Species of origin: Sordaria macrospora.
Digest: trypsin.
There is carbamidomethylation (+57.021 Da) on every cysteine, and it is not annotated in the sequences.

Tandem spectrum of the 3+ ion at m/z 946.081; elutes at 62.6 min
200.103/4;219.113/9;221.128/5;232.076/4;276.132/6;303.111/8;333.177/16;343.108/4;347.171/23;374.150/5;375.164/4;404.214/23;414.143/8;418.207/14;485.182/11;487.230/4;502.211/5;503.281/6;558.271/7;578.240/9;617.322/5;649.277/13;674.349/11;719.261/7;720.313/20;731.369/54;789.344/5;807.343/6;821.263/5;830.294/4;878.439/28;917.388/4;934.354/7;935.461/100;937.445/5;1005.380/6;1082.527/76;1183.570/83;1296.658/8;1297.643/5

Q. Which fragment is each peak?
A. 935.461 y10, 1183.570 y12, 1082.527 y11, 731.369 y8, 878.439 y9, 404.214 y4, 347.171 b3, 720.313 b7, 333.177 y3, 418.207 b4, 649.277 b6, 674.349 y7, 578.240 b5, 219.113 b2, 1296.658 y13, 303.111 internal ACA, 503.281 y5, 807.343 b8, 276.132 internal FQ, 617.322 y6, 502.211 internal CNNL, 374.150 internal ACAA, 917.388 b9-H2O, 200.103 internal QA, 232.076 internal AC

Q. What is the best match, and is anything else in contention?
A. AFQACAASQGCCNNLTFGFGGNVAGEK
Est. probability: 99%
Next best: n/a

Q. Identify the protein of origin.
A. 5-oxoprolinase (SMACR_03136, A0A8S8ZXX1), residues 1132 to 1158.

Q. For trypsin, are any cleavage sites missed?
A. No missed cleavages.